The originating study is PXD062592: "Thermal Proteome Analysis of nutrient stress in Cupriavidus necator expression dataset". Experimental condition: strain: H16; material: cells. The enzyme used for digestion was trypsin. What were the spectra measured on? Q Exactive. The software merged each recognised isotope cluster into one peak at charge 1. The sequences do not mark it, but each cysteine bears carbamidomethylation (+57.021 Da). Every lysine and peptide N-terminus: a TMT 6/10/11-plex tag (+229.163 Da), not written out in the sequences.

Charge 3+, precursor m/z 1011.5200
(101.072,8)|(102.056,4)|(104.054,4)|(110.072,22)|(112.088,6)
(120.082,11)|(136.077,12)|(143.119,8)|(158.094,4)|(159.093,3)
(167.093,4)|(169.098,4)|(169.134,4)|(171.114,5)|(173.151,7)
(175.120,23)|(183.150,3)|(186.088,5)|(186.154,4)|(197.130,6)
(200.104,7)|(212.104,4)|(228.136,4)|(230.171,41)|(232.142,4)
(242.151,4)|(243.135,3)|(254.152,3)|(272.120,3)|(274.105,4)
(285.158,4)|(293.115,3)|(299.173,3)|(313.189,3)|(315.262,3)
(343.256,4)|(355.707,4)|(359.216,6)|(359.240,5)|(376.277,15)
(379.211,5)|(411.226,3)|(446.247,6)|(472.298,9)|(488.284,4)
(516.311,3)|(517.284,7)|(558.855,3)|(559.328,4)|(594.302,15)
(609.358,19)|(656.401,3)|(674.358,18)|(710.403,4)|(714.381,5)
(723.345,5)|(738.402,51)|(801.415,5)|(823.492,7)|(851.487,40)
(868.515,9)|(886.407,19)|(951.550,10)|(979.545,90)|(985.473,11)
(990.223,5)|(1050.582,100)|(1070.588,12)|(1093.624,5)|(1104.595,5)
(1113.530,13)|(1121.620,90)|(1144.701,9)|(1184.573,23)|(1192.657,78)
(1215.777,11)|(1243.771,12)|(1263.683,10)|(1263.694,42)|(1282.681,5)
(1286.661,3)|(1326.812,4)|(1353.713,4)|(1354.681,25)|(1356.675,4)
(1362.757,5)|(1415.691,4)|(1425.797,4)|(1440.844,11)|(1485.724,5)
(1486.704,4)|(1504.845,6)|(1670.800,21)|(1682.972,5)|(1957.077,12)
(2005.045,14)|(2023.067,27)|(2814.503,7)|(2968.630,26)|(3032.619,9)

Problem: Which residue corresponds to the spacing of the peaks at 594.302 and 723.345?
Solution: A difference of 129.043 is observed; it matches glutamate (E), residue mass 129.043.

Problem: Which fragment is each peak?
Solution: imm Q = 101.07; imm E = 102.06; imm M = 104.05; imm H = 110.07; imm R-NH3 = 112.09; imm F = 120.08; imm Y = 136.08; AV-CO internal = 143.12; y1-NH3 = 158.09; AV internal = 171.11; y1 = 175.12; GQ internal = 186.09; QA internal = 200.10; QV internal = 228.14; whole tag = 230.17; y2 = 232.14; LQ internal = 242.15; EL internal = 243.14; VGQ internal = 285.16; YE internal = 293.12; AQV internal = 299.17; LQA internal = 313.19; b1 = 359.22; y3 = 379.21; b2 = 472.30; b7-NH3²⁺ = 517.28; y5 = 594.30; b3 = 609.36; b12²⁺ = 710.40; y6 = 723.35; b4 = 738.40; a5 = 823.49; b5 = 851.49; y7 = 886.41; a6 = 951.55; b6 = 979.55; y8 = 985.47; b7 = 1050.58; a8 = 1093.62; b8-NH3 = 1104.60; y9 = 1113.53; b8 = 1121.62; y10 = 1184.57; b9 = 1192.66; b10 = 1263.69; y12 = 1354.68; b11 = 1362.76; y13 = 1485.72; y15 = 1670.80

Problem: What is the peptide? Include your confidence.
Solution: EIHELQAAAAVGQMGLAQVYESQFGR
How sure: confident

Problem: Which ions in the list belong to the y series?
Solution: y1, y2, y3, y5, y6, y7, y8, y9, y10, y12, y13 and y15.

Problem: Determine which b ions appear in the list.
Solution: b1, b2, b3, b4, b5, b6, b7, b8, b9, b10, b11 and b12.

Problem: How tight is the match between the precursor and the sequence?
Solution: Error in ppm: -0.2 (calculated m/z 1011.5202).